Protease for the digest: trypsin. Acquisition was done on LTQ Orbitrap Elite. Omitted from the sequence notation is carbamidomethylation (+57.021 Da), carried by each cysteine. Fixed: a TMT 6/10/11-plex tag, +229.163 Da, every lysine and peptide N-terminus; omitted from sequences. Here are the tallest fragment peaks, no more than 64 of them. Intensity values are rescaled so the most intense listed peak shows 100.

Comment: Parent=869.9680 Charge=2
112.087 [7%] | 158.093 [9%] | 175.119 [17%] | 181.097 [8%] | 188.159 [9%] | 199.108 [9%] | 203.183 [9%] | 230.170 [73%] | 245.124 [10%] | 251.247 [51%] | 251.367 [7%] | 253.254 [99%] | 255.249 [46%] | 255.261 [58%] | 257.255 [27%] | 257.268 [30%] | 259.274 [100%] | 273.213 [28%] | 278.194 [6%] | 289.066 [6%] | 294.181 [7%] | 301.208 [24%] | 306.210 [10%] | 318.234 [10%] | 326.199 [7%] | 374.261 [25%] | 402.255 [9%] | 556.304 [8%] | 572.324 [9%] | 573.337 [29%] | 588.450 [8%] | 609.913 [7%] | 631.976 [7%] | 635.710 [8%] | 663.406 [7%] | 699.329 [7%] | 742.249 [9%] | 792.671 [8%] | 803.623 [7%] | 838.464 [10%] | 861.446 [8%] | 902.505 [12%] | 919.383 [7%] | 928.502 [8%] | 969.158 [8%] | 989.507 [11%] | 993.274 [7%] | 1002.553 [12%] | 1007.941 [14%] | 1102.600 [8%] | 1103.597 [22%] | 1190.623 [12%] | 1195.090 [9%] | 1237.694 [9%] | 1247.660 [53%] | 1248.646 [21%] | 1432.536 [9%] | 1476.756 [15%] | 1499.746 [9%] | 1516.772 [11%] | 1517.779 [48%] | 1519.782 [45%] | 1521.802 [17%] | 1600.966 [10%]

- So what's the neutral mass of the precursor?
  By the relation M = (m/z − 1.00728) × 2, M is 1737.921 Da.

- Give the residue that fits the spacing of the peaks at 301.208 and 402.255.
  For a gap of 101.047, the match is threonine (T), with residue mass 101.048.

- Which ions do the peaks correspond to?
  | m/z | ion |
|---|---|
| 175.12 | y1 |
| 573.34 | y5 |
| 1002.55 | y9 |
| 1103.60 | y10 |
| 1190.62 | y11 |
| 301.21 | b1 |
| 402.26 | b2 |
| 158.09 | y1-NH3 |
| 245.12 | y2-NH3 |
| 556.30 | y5-NH3 |
| 572.32 | b4-CH4SO |
| 989.51 | b8-CH4SO |
| 1102.60 | b9-CH4SO |
| 273.21 | a1 |
| 374.26 | a2 |
| 861.45 | p-NH3++ |
| 112.09 | immonium R-NH3 |
| 230.17 | intact tag |

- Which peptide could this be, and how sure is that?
  ATM[Oxidation]STTSQLPTISR (confident, 99%)

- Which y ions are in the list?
  y1, y5, y9, y10 and y11.

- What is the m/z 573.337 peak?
  You are looking at y5 at m/z 573.337, which corresponds to the last 5 residues (PTISR), charge 1+.

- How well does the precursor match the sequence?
  Calc. m/z 869.9640, error +4.6 ppm.